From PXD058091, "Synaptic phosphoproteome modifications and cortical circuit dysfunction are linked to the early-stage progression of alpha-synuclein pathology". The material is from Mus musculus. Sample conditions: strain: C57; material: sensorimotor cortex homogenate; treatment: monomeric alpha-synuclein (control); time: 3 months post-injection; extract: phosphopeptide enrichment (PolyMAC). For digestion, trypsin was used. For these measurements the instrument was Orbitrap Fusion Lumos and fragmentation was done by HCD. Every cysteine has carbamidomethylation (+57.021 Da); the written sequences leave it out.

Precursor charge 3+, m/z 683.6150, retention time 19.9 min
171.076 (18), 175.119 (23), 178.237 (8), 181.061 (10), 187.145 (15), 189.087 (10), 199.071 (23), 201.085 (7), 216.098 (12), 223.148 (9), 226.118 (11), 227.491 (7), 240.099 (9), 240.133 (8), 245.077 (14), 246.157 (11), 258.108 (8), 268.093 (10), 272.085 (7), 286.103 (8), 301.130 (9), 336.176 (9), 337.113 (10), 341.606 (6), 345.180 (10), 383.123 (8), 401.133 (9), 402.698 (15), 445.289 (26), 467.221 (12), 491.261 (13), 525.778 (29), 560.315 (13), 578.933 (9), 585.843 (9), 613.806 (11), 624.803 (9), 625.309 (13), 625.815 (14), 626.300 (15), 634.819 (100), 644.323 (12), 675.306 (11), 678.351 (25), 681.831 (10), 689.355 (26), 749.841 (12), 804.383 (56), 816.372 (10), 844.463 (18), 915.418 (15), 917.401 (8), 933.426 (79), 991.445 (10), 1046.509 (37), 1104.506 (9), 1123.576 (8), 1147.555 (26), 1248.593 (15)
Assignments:
175.119	y1 +R
246.157	y2 +A
445.289	y4 +AK
223.148	y4^2
560.315	y5 +D
689.355	y6 +E
345.180	y6^2
804.383	y7 +D
402.698	y7^2
933.426	y8 +E
467.221	y8^2
1046.509	y9 +I
1147.555	y10 +T
1248.593	y11 +T
624.803	y11^2
681.831	y12^2 +N
336.176	y6-18^2
915.418	y8-18
199.071	b2-98
286.103	b3-98
401.133	b4-98
171.076	int. ST-18
189.087	int. ST
216.098	int. TN
245.077	int. ED
625.309	y11^2+i
625.815	y11^2+2i
First choice: ES[Phospho]SDSTNTTIEDEDAKAR 0.40; alternatively ESS[Phospho]DSTNTTIEDEDAKAR 0.25; alternatively ESSDS[Phospho]TNTTIEDEDAKAR 0.25; alternatively ESSDST[Phospho]NTTIEDEDAKAR 0.05
The fragments leave the site open.
Protein: Calcium/calmodulin-dependent protein kinase type II subunit beta (Camk2b, P28652)
Measured neutral mass: 2047.823 Da